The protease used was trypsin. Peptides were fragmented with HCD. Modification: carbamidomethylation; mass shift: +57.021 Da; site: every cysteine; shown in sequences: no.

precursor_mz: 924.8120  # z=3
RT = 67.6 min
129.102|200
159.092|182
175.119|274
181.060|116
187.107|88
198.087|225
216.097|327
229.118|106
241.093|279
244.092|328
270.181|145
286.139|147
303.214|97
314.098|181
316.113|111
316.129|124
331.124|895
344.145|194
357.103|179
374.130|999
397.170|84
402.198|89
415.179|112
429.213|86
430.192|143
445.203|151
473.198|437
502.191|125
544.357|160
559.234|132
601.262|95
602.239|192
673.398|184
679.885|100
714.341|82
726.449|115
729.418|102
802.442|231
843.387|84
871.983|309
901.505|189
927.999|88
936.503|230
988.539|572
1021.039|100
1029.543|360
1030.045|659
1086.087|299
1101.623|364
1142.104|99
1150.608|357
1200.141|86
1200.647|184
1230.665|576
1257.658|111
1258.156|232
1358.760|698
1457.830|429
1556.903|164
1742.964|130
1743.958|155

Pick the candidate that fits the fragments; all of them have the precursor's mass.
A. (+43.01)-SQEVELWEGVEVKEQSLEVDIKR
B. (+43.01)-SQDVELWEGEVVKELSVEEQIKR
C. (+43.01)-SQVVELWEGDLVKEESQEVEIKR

(+43.01)-SQDVELWEGEVVKELSVEEQIKR, labeled B.

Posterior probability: 0.99
Peak assignments: W immonium 159.092, y1 175.119, internal SV 187.107, internal QD-CO 216.097, internal VE 229.118, b2-H2O 241.093, internal QD 244.092, internal GEV 286.139, y2 303.214, internal EGE 316.113, internal WE 316.129, internal DVE 344.145, b3-NH3 357.103, b3 374.130, internal EGEV 415.179, internal ELW 429.213, a4 445.203, b4 473.198, internal WEGE 502.191, y4 544.357, b5 602.239, y5 673.398, y11 2+ 679.885, y12 2+ 729.418, y6 802.442, y15 2+ 871.983, y7 901.505, y16-NH3 2+ 927.999, y16 2+ 936.503, y8 988.539, y17-NH3 2+ 1021.039, y17 2+ 1029.543, y17 2+ M+1 1030.045, y18 2+ 1086.087, y9 1101.623, y19-NH3 2+ 1142.104, y19 2+ 1150.608, y20 2+ 1200.141, y20 2+ M+1 1200.647, y10 1230.665, y21 2+ 1257.658, y21 2+ M+1 1258.156, y11 1358.760, y12 1457.830, y13 1556.903, y15 1742.964, y15 M+1 1743.958